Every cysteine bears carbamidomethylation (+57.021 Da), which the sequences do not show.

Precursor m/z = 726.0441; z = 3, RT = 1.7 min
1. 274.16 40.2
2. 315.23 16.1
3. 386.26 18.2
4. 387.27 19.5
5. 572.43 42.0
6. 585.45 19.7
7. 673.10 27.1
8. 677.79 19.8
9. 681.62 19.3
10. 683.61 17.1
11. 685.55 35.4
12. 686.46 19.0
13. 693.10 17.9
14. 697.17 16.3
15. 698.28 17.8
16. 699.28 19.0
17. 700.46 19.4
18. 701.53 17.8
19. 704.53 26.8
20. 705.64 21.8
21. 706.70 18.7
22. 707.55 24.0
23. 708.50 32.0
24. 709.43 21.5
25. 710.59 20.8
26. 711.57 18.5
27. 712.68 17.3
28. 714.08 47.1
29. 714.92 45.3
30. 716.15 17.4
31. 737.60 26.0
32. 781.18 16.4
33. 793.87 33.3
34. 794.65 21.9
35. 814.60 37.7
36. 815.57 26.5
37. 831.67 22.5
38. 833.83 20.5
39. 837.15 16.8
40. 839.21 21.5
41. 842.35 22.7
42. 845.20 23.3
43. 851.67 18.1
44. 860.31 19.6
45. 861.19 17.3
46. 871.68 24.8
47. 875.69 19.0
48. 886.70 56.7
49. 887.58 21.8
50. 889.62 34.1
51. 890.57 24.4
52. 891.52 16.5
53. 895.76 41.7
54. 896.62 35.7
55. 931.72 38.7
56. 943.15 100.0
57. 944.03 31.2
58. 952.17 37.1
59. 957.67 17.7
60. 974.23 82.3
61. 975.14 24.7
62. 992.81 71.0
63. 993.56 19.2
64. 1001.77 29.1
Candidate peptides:
#1 GATPPVEYSAFELELNALVR - very likely
Modified residues: none
Chemical formula: C99H154N24O31
Monoisotopic mass: 2175.1212 Da
Precursor mass error: -4.9 ppm
Backbone bonds with an ion: 9 of 19
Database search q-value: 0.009
Order not fixed by the main ion series: G1-T3, P4-Y8, S9-L13
Peak annotations: 274.16 -> y2, 387.27 -> y3, 572.43 -> y5, 681.62 -> y12(2+), 685.55 -> y6, 686.46 -> y6 M+1, 737.60 -> b14-18(2+), 814.60 -> y7, 860.31 -> b16(2+), 886.70 -> b17-18(2+), 895.76 -> b17(2+), 943.15 -> b18-18(2+), 952.17 -> b18(2+), 974.23 -> y17(2+), 992.81 -> b19-18(2+), 1001.77 -> b19(2+)

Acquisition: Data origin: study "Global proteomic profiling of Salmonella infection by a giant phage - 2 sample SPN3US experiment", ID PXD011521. Peptides were generated by digestion with trypsin. Measurements were performed with LTQ Orbitrap Velos as the instrument. Fragments were measured at unit resolution, so match them within 0.5 m/z.